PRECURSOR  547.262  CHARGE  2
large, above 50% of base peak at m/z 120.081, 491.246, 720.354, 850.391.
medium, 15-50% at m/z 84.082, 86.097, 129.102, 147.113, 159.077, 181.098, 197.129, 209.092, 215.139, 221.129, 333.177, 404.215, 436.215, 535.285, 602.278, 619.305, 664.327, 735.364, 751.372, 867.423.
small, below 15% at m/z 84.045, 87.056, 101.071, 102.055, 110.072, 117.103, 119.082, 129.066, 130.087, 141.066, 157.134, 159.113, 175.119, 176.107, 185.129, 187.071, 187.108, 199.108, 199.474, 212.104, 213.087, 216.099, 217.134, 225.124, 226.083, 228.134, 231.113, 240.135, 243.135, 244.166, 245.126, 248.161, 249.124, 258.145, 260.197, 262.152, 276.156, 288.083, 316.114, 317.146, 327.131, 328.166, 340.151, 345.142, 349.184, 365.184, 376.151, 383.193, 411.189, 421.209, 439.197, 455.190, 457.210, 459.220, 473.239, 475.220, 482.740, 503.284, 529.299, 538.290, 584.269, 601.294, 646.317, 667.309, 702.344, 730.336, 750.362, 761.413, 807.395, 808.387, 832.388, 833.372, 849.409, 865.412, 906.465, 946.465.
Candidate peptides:
  EPFTQSAGEK [confident, 99%]
Modifications: none
Calculated mass: 1092.5088 Da
Explained intensity: 60%
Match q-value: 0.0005
Observed mass: 1092.509 Da
Order taken from the database: none
Ion assignments: imm E-H2O 84.05; imm K-NH3 84.08; imm Q 101.07; a1 102.06; imm F 120.08; int(AG) 129.07; y1-H2O 129.10; y1-NH3 130.09; int(SA-H2O) 141.07; y1 147.11; int(SA) 159.08; int(GE) 187.07; a2 199.11; b2-H2O 209.09; int(QS) 216.10; int(FT-CO) 221.13; int(FT-H2O) 231.11; int(FT) 249.12; y2-H2O 258.15; y2 276.16; int(TQS) 317.15; y3 333.18; int(SAGE) 345.14; y4 404.22; b4-H2O 457.21; y5-H2O 473.24; b4 475.22; y9^2 482.74; y5 491.25; y6-H2O 601.29; y6-NH3 602.28; y6 619.31; y7-H2O 702.34; y7 720.35; y8-H2O 849.41; y8-NH3 850.39; y8 867.42; y9-H2O 946.47

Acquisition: The sample: organism: Treponema phagedenis; material: cell pellet. Enzyme: trypsin. The peptides were measured on Q Exactive.